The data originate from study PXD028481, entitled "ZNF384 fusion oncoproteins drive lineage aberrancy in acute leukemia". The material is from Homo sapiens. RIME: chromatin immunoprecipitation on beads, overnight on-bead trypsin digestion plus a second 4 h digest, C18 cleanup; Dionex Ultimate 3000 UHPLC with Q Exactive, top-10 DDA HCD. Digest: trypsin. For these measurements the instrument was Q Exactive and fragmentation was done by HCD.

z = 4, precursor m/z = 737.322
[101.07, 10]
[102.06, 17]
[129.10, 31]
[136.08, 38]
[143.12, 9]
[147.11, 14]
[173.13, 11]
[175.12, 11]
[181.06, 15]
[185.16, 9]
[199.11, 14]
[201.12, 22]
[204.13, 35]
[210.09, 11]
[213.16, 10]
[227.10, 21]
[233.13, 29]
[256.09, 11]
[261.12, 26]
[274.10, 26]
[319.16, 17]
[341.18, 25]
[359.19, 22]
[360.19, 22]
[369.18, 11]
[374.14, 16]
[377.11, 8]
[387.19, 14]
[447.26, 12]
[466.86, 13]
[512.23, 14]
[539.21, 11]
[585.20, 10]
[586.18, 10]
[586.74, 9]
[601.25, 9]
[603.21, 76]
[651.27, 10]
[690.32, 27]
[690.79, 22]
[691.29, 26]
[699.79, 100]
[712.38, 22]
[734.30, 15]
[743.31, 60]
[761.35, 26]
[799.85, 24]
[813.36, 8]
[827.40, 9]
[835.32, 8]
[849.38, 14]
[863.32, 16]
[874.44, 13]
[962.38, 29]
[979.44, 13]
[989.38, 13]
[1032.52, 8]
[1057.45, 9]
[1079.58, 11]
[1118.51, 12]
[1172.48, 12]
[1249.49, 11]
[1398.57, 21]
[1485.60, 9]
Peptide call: ESGLPEM[Oxidation]NDPYVLSPEDDDDHQKDGK, probability 95%
Modified residues: oxidation on M7; Matched intensity: 77%; Bonds covered: 16 of 25; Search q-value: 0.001; Protein match: Zinc finger protein 384 (ZNF384, Q8TF68); Taxon: Homo sapiens; Measured neutral mass: 2945.259 Da; Specificity: one end was not made by the enzyme; Order not shown by the fragments: E1-G3, P5-D9, P10-Y11, H21-Q22
Fragment annotation: {"y1": 147.11, "y2": 204.13, "y3": 319.16, "y4": 447.26, "y6": 712.38, "y7": 827.40, "y9": 1057.45, "y10": 1172.48, "y10²⁺": 586.74, "y11²⁺": 651.27, "y12": 1398.57, "y12²⁺": 699.79, "y12³⁺": 466.86, "y13": 1485.60, "y13²⁺": 743.31, "y14²⁺": 799.85, "y15²⁺": 849.38, "y17²⁺": 979.44, "b3": 274.10, "b4": 387.19, "b9": 989.38, "b11": 1249.49, "y1-H2O": 129.10, "y12-H2O²⁺": 690.79, "y13-H2O²⁺": 734.30, "b3-H2O": 256.09, "b4-H2O": 369.18, "a1": 102.06, "a4": 359.19, "int LS-CO": 173.13, "int VL-CO": 185.16, "int PE-CO": 199.11, "int LS": 201.12, "int VL": 213.16, "int PE": 227.10, "int PY-CO": 233.13, "int PY": 261.12, "int PYV": 360.19, "int PEM[Oxidation]": 374.14, "int M[Oxidation]ND": 377.11, "int PEM[Oxidation]ND": 603.21, "Imm-Q": 101.07, "Imm-Y": 136.08, "y12-H2O²⁺ iso1": 691.29}